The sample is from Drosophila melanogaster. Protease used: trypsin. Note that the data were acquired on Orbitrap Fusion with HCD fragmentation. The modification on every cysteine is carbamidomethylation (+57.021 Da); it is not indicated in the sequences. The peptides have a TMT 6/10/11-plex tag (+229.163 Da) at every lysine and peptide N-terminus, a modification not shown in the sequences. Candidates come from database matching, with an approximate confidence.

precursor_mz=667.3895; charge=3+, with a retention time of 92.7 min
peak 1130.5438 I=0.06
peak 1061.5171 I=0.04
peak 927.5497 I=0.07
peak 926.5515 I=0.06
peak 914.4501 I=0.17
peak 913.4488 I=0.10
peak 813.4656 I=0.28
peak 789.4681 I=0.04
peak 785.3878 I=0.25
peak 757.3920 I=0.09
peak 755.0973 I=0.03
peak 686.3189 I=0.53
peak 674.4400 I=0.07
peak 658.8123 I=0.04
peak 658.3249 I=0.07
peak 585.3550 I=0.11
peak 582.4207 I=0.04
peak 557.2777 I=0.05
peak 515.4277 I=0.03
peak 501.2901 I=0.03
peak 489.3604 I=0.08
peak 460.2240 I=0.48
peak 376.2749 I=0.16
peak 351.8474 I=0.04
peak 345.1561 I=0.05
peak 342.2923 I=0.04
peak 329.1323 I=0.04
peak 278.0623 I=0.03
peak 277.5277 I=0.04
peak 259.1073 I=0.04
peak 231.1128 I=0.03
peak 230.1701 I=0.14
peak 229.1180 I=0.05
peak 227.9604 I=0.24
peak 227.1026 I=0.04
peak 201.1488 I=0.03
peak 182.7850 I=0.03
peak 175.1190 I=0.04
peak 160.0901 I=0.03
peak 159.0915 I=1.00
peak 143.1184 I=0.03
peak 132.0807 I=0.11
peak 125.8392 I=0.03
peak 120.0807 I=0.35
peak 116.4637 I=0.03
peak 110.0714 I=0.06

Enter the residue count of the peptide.
It has 14 residues.

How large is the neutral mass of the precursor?
The calculation (m/z − 1.00728) × 3 returns 1999.147 Da.

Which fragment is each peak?
W immonium = 159.0915 | cleaved tag = 230.1701 | y1 = 376.2749 | y2 = 489.3604 | b4 = 585.3550 | y4 = 674.4400 | y5 = 789.4681 | b6 = 813.4656 | b7 = 926.5515 | b7 M+1 = 927.5497

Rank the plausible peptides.
QGGLIDLVWDGQLK 99%

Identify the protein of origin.
Glycerol-3-phosphate acyltransferase 4, isoform D (Gpat4, A0A0B4LGJ9), residues 499 to 512; it is shared, with other genes numbering 1.